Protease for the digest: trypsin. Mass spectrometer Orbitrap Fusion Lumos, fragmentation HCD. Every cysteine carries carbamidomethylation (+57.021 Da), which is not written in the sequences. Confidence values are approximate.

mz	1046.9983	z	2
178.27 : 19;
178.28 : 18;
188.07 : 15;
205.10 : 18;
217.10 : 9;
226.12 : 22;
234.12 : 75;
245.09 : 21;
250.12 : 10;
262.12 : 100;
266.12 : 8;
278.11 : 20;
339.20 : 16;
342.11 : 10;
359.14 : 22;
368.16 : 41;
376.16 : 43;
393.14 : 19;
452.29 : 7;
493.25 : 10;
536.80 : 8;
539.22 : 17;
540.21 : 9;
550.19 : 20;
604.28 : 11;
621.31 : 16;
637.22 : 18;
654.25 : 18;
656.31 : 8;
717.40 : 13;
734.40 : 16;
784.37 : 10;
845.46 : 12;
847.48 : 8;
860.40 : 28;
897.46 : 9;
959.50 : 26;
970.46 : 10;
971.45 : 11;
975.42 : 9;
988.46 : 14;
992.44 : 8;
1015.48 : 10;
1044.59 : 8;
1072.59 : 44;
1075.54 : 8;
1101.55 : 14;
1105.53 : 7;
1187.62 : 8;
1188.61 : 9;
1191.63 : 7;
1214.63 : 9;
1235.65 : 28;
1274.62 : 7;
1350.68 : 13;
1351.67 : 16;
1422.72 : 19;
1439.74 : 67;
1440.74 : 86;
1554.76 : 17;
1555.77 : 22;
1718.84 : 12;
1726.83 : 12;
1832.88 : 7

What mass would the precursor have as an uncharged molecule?
By the relation M = (m/z − 1.00728) × 2, M is 2091.982 Da.

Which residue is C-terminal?
Tryptophan, i.e. W.

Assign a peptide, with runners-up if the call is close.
{"NFNYDPQLIQHQNLYW": "99%"}

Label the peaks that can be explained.
y1 205.10; PQ internal 226.12; a2 234.12; b2-NH3 245.09; NY-CO internal 250.12; b2 262.12; QH internal 266.12; NY internal 278.11; PQL internal 339.20; b3-NH3 359.14; y2 368.16; b3 376.16; NYD internal 393.14; PQLI internal 452.29; HQNL internal 493.25; b4 539.22; FNYD internal 540.21; b5-NH3 637.22; b5 654.25; PQLIQH internal 717.40; y6 860.40; b8-NH3 975.42; y7 988.46; b8 992.44; y8 1101.55; b9 1105.53; y9 1214.63; y11-NH3 1422.72; y11 1439.74; y11 13C 1440.74; y12 1554.76; y12 13C 1555.77

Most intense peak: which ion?
mz=262.12; ion=b2; description=the first 2 residues (NF), charge 1+

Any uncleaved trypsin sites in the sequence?
Count: 0.

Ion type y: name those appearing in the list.
y1, y2, y6, y7, y8, y9, y11 and y12.